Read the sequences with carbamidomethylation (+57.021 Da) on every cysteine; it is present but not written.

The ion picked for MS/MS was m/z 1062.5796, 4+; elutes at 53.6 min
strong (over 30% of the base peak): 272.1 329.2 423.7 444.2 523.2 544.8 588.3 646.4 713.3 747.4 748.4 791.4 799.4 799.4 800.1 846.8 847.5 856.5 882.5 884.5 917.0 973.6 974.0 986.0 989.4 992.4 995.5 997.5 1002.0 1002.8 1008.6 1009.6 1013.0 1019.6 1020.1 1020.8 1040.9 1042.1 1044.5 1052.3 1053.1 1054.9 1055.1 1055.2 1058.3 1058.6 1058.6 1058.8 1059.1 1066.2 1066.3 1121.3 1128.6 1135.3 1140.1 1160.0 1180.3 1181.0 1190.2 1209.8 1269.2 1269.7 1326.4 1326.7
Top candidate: TAVATDTILNQKGQGVICVYVAIGQKASSVSQIVTTLEKR [good]
PTMs: only the fixed ones | Formula: C184H316N52O60S | Theoretical neutral mass: 4246.2995 Da | Intensity explained: 15% | Bonds covered: 7 of 39 | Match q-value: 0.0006 | Protein match: ATP synthase subunit alpha, chloroplastic (atpA, P30392) | Position in protein: 177-216 | Measured neutral mass: 4246.289 Da
Fragment annotation: 272.1 -> b3; 444.2 -> b5; 646.4 -> y5; 747.4 -> y6; 748.4 -> y6 13C; 799.4 -> b16²⁺; 1128.6 -> b11; 1269.2 -> y23²⁺

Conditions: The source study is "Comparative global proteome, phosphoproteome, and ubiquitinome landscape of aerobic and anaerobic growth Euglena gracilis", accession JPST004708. The biological source of the sample is Euglena gracilis. Recorded for this sample: strain: NIES-48; material: cells; treatment: anaerobic (sealed, dark, no shaking, 2 days); medium: nitrogen-free modified Cramer-Myers medium pH 3.5; extract: K-epsilon-GG ubiquitin remnant peptide enrichment; method: timsTOF HT, 60 min gradient, DDA. Peptides were produced with trypsin as the protease. Fragments were measured at unit resolution, so match them within 0.5 m/z.